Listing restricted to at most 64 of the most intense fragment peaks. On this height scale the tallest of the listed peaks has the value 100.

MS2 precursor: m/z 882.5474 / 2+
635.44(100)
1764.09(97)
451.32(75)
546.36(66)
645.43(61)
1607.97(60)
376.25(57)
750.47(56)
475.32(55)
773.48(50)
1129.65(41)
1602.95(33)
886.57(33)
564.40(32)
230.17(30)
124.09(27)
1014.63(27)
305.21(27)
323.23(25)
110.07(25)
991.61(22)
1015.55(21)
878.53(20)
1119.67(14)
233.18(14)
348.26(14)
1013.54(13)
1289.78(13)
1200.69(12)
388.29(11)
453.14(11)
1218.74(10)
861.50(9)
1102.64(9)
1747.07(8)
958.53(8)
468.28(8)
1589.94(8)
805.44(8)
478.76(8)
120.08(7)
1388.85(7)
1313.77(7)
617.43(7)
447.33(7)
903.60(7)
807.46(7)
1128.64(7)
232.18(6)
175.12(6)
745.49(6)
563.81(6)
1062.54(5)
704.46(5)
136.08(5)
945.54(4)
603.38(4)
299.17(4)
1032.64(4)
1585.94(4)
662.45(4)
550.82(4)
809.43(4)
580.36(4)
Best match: (+304.21)-AVAVQLQDALK(+304.21)
Conf.: almost certain
Modifications: a TMTpro tag on the N-terminus and a TMTpro tag on K11
Chemical formula: C67[13C]14H140N16[15N]4O22
Calculated mass: 1763.0802 Da
Matched intensity: 70%
From protein: Vinculin (VCL, A0A9F2N7E9)
Position in protein: 571-581
Species: Python bivittatus
Observed mass: 1763.080 Da
Labelled peaks:
- 635.44: y(3)+
- 1764.09: precursor+
- 451.32: y(1)+
- 546.36: b(3)+
- 645.43: b(4)+
- 376.25: b(1)+
- 750.47: y(4)+
- 475.32: b(2)+
- 773.48: b(5)+
- 1129.65: b(8)+
- 886.57: b(6)+
- 564.40: y(2)+
- 1014.63: b(7)+
- 305.21: tag ion
- 991.61: y(6)+
- 878.53: y(5)+
- 1119.67: y(7)+
- 348.26: a(1)+
- 1289.78: y(9)+
- 1200.69: b(9)+
- 1218.74: y(8)+
- 861.50: y(5)-NH3+
- 1102.64: y(7)-NH3+
- 1388.85: y(10)+
- 1313.77: b(10)+
- 617.43: y(3)-H2O+
- 447.33: a(2)+
- 745.49: a(5)+
- 299.17: int. AVQ

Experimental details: This sample is of Python bivittatus origin. Protein digestion was performed with trypsin. The instrument in this experiment was Q Exactive HF-X. Multiply charged fragments may be listed at their singly charged m/z, since the data were charge-deconvoluted.